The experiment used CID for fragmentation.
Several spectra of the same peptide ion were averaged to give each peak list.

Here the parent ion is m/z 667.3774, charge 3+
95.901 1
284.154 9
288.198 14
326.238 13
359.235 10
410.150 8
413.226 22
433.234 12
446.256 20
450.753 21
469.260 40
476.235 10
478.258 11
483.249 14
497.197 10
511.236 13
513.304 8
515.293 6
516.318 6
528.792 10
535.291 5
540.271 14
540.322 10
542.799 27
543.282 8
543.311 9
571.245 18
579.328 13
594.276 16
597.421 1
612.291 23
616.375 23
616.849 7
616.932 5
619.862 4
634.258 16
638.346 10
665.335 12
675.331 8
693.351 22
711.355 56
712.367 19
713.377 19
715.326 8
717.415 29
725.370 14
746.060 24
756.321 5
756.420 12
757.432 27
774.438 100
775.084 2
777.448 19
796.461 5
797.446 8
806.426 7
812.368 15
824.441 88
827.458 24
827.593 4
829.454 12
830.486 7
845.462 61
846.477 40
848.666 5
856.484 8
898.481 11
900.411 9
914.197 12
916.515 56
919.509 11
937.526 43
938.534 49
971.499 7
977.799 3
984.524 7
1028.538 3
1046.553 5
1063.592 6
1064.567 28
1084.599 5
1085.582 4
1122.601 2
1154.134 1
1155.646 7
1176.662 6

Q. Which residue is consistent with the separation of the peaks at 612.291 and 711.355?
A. It works out to 99.064, which fits valine (V) (residue mass 99.068).

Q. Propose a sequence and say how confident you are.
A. PDVAQTVLIFAAGTGISAIR
How sure: almost certain
Other possibilities: none close

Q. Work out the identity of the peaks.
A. 288.198 (y2), 359.235 (y3), 446.256 (y4), 616.375 (y6), 717.415 (y7), 774.438 (y8), 845.462 (y9), 916.515 (y10), 1063.592 (y11), 1176.662 (y12), 511.236 (b5), 612.291 (b6), 711.355 (b7), 824.441 (b8), 937.526 (b9), 1084.599 (b10), 1155.646 (b11), 756.420 (y8-H2O), 757.432 (y8-NH3), 827.458 (y9-H2O), 898.481 (y10-H2O), 1046.553 (y11-NH3), 594.276 (b6-H2O), 693.351 (b7-H2O), 806.426 (b8-H2O), 919.509 (b9-H2O), 284.154 (a3), 483.249 (a5), 326.238 (VLI internal), 712.367 (b7 isotope), 846.477 (y9 isotope), 938.534 (b9 isotope)

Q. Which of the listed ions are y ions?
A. y2, y3, y4, y6, y7, y8, y9, y10, y11 and y12.

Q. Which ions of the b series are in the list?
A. b5, b6, b7, b8, b9, b10 and b11.